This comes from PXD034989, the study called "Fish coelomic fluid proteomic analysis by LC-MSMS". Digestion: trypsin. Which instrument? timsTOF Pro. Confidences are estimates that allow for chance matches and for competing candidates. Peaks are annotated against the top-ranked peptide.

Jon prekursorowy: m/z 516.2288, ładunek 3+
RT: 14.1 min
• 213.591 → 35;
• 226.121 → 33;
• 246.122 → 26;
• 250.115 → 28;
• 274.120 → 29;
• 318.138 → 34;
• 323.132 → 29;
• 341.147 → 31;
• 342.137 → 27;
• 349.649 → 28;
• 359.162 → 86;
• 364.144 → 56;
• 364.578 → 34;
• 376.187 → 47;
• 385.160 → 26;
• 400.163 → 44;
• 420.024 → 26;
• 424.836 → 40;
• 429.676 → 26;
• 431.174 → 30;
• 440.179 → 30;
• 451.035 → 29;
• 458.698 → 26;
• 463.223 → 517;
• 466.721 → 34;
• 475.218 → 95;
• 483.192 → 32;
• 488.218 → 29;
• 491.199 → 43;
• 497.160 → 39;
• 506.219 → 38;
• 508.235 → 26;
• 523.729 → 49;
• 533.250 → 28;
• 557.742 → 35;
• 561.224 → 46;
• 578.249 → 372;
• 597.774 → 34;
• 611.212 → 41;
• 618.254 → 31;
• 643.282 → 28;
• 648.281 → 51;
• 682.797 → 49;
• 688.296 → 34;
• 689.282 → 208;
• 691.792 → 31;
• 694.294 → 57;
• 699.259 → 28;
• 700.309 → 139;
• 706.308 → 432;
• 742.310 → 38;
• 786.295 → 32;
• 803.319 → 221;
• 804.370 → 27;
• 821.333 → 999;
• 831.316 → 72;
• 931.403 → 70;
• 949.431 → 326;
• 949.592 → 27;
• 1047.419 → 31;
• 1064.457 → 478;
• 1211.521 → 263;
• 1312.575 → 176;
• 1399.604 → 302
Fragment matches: y3 at 376.187, y4 at 463.223, y5 at 578.249, y6 at 706.308, y7 at 821.333, y8 at 949.431, y8++ at 475.218, y9 at 1064.457, y10 at 1211.521, y11 at 1312.575, y12 at 1399.604, y12++ at 700.309, y3-NH3 at 359.162, y5-NH3 at 561.224, y6-H2O at 688.296, y6-NH3 at 689.282, y7-H2O at 803.319, y9-NH3 at 1047.419, y9-H2O++ at 523.729, y11-NH3++ at 648.281, y12-NH3++ at 691.792, int FDKD at 506.219
Proposed sequence: FSTFDKDQDSNSR
Probability: 0.99
Competing matches: none
Modified residues: none | Formula: C64H95N19O26 | Explained intensity: 77% | Bond coverage: 10 of 12 | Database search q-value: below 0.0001 | From protein: Microfibril associated protein 4 (LOC116058007, A0A8C9XYA1) | Residues: 173-185 | Order not shown by the fragments: N11-R13